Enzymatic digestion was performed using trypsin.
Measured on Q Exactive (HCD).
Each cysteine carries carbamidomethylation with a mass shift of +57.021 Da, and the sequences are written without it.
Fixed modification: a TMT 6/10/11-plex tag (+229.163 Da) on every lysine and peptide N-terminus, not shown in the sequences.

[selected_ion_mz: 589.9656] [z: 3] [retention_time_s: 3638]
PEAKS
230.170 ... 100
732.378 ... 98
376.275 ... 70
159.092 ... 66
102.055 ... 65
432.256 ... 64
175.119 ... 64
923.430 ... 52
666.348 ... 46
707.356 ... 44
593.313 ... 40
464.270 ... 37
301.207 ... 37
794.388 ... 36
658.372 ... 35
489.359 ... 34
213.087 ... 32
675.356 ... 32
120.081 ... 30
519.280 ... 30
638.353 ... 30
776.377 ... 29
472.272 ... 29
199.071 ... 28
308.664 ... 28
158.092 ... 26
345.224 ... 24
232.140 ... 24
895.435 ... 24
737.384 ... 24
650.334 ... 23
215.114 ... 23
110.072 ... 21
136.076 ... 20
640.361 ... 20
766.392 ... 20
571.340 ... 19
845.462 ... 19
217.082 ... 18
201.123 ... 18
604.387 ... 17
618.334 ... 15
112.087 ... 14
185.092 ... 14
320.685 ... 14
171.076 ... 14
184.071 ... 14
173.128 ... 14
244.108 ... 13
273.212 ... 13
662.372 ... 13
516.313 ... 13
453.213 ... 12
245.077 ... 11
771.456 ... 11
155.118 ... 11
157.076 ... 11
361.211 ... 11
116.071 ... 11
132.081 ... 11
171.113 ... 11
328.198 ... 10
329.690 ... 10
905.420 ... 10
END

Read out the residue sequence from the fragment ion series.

The 3+ precursor at m/z 589.9656 corresponds to a neutral mass of 1766.875 Da.

The y ions, taken from the C-terminus, build up from water plus a proton (19.018):
y1 175.119: +156.101 = R
y2 232.140: +57.021 = G
y3 345.224: +113.084 = L/I
y4 432.256: +87.032 = S
y5 618.334: +186.078 = W
y6 675.356: +57.022 = G
y7 732.378: +57.022 = G
y8 845.462: +113.084 = L/I
Spacing between the final y ion and MH+: 922.42 = a gap, not read here

b series | from N-terminus | start H+ (1.007):
b1 301.207: +300.200 = A with the terminal +229.16
b2 464.270: +163.063 = Y
b3 593.313: +129.043 = E
b4 650.334: +57.021 = G
b5 707.356: +57.022 = G
b6 794.388: +87.032 = S
b7 923.430: +129.042 = E

The matching peptide is AYEGGSELGGWSLGR; 1766.879 Da is its calculated mass. Note that the steps do not separate L from I.

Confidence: 99%
Peak identities: 175.12 [y1], 232.14 [y2], 345.22 [y3], 432.26 [y4], 618.33 [y5], 675.36 [y6], 732.38 [y7], 845.46 [y8], 301.21 [b1], 464.27 [b2], 593.31 [b3], 650.33 [b4], 707.36 [b5], 794.39 [b6], 923.43 [b7], 158.09 [y1-NH3], 215.11 [y2-NH3], 328.20 [y3-NH3], 776.38 [b6-H2O], 905.42 [b7-H2O], 273.21 [a1], 766.39 [a6], 895.44 [a7], 171.11 [int. LG], 173.13 [int. SL-CO], 199.07 [int. SE-H2O], 201.12 [int. SL], 217.08 [int. SE], 244.11 [int. GW], 102.06 [imm E], 112.09 [imm R-NH3], 136.08 [imm Y], 159.09 [imm W], 230.17 [whole tag]